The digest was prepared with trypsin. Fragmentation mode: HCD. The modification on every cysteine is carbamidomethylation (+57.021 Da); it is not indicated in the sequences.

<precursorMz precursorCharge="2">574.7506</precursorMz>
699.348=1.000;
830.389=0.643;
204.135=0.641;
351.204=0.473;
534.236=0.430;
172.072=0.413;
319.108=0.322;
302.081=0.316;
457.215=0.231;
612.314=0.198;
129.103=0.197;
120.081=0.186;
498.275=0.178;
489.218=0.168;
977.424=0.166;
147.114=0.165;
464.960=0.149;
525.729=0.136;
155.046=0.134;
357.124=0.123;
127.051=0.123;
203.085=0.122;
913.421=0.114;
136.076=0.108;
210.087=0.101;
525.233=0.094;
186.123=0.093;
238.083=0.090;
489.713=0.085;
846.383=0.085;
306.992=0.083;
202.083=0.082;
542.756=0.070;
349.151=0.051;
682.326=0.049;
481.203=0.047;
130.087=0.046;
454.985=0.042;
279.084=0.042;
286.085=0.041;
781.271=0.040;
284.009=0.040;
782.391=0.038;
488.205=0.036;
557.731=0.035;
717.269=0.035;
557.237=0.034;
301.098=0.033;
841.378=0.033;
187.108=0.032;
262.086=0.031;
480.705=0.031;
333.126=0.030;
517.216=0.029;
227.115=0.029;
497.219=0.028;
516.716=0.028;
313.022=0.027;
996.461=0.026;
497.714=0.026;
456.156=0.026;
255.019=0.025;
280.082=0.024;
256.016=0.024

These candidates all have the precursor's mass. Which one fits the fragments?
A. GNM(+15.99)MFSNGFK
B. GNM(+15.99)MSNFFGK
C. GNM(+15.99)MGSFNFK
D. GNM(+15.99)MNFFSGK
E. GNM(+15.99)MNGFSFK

(B)

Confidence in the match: confident
Peak identities: 120.081 (imm F), 129.103 (y(1)-H2O), 130.087 (y(1)-NH3), 147.114 (y(1)), 155.046 (b(2)-NH3), 172.072 (b(2)), 186.123 (y(2)-H2O), 187.108 (y(2)-NH3), 202.083 (internal-SN), 204.135 (y(2)), 262.086 (internal-NM(+15.99)), 279.084 (internal-M(+15.99)M), 301.098 (b(3)-H2O), 302.081 (b(3)-NH3), 319.108 (b(3)), 333.126 (internal-MSN), 349.151 (internal-SNF), 351.204 (y(3)), 457.215 (y(8)-CH4SO++), 480.705 (y(8)-NH3++), 489.218 (y(8)++), 498.275 (y(4)), 612.314 (y(5)), 682.326 (y(6)-NH3), 699.348 (y(6)), 781.271 (b(7)-NH3), 830.389 (y(7)), 913.421 (y(8)-CH4SO), 977.424 (y(8))